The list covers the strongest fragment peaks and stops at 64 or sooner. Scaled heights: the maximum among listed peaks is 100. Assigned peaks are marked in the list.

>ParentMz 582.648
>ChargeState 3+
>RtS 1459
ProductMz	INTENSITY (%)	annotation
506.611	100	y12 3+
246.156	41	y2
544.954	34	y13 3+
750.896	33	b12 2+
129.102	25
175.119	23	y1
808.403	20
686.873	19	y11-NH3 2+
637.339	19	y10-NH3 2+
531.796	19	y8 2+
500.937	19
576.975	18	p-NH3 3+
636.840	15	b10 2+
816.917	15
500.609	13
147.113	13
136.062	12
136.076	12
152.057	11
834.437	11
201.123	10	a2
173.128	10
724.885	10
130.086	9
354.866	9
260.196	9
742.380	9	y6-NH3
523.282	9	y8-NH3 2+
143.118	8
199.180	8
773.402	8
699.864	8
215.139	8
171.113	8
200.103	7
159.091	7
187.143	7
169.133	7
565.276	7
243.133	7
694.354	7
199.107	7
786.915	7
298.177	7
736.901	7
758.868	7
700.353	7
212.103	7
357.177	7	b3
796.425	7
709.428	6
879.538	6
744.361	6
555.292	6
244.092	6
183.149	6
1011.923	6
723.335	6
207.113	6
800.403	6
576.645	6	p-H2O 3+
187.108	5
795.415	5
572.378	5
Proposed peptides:
#1 LDQVLDRFREVEAR (0.90)
Backbone bonds with an ion: 7 of 13
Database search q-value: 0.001
Protein match: Peptide chain release factor 1 (prfA, Q9A9V5)
Residues: 8-21
Observed mass: 1744.922 Da
Residues the ladder does not order: V4-D6, R7-E10, V11-E12

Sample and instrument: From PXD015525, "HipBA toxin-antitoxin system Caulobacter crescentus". The sample is from Caulobacter vibrioides NA1000. The study examines three hipBA toxin-antitoxin modules in Caulobacter crescentus and their role in antibiotic persistence and phosphorylation of aminoacyl-tRNA synthetases. These runs are an initial phosphoproteome of unstressed wild-type NA1000 in exponential growth, analysed as strong cation exchange fractions enriched for phosphopeptides. Cells lysed by pressure disruption, TCA/acetone protein precipitation, Lys-C/trypsin digestion, SCX fractionation, Fe-IMAC phosphopeptide enrichment; nano-LC C18 reversed phase, Q Exactive data-dependent MS/MS, positive mode. Conditions of this sample: strain: NA1000; material: cells; genotype: wild type; time: exponential phase; medium: PYE; extract: SCX fraction, IMAC phosphopeptide enrichment. Proteins were proteolysed with trypsin. The measurements used Q Exactive as the mass spectrometer and HCD for fragmentation.